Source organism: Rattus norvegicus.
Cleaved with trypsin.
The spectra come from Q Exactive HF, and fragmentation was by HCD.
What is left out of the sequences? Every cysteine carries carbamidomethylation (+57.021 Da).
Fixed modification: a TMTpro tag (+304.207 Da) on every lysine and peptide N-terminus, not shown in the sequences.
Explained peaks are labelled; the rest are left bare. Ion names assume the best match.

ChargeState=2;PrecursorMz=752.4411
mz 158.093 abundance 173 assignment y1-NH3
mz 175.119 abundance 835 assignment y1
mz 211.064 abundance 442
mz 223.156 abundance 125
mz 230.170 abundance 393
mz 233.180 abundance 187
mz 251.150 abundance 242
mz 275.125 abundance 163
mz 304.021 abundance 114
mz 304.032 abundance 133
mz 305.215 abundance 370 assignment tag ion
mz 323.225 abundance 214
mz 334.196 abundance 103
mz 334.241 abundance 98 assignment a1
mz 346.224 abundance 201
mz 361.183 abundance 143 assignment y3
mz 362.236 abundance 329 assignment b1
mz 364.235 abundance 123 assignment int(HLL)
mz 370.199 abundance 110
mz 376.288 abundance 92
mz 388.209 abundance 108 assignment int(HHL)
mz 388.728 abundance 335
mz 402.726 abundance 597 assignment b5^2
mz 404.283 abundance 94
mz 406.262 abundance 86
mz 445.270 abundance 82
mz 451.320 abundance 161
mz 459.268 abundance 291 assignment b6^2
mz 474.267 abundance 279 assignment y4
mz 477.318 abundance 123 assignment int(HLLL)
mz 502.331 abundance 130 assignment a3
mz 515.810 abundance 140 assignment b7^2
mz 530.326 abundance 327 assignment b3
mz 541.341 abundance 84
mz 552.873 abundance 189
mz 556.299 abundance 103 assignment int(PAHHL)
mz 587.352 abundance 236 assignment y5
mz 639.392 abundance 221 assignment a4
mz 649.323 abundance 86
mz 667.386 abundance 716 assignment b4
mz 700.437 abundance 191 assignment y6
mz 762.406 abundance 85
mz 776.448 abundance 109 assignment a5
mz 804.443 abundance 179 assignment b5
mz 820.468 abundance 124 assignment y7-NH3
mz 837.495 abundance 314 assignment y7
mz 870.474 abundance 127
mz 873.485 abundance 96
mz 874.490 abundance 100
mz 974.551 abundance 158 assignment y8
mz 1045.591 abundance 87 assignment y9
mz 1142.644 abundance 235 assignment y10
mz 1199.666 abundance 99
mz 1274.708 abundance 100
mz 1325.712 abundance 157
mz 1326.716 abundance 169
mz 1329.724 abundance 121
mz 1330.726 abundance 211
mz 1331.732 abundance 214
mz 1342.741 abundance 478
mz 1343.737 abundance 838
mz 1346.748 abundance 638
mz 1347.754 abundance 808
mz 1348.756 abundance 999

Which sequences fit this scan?
1. GPAHHLLLGER [near certain]

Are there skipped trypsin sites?
Missed cleavages: none.

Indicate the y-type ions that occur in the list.
y1, y3, y4, y5, y6, y7, y8, y9 and y10.